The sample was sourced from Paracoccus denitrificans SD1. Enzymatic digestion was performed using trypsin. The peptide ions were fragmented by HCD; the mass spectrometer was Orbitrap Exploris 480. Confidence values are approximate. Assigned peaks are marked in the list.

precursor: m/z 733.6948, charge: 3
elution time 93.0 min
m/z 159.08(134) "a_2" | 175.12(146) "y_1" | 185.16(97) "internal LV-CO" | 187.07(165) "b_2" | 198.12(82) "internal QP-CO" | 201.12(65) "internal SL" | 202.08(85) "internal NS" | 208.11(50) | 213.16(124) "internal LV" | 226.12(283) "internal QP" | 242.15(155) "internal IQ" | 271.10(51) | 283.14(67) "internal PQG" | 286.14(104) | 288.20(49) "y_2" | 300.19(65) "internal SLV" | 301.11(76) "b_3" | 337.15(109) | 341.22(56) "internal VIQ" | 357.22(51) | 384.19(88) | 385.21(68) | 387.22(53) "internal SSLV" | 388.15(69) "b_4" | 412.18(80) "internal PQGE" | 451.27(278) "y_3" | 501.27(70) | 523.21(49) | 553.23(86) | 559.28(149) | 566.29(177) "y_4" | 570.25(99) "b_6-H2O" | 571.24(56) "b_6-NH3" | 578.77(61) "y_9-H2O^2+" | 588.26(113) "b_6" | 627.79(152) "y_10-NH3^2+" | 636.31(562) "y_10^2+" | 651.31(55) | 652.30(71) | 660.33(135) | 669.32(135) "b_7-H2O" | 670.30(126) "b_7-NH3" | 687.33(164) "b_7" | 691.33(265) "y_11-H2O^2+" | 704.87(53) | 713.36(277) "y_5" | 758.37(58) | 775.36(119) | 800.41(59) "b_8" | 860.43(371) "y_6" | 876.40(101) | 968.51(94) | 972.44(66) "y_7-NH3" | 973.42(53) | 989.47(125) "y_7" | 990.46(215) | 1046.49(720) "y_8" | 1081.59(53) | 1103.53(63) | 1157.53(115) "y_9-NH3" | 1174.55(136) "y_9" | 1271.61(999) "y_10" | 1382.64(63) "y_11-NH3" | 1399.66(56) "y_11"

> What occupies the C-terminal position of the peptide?
Arginine, symbol R.

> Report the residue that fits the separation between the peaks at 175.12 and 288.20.
The spacing comes out at 113.08. That corresponds to leucine or isoleucine (L/I), residue mass 113.08.

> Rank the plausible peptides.
GENSSLVIQPQGEFFDYLR
Conf.: secure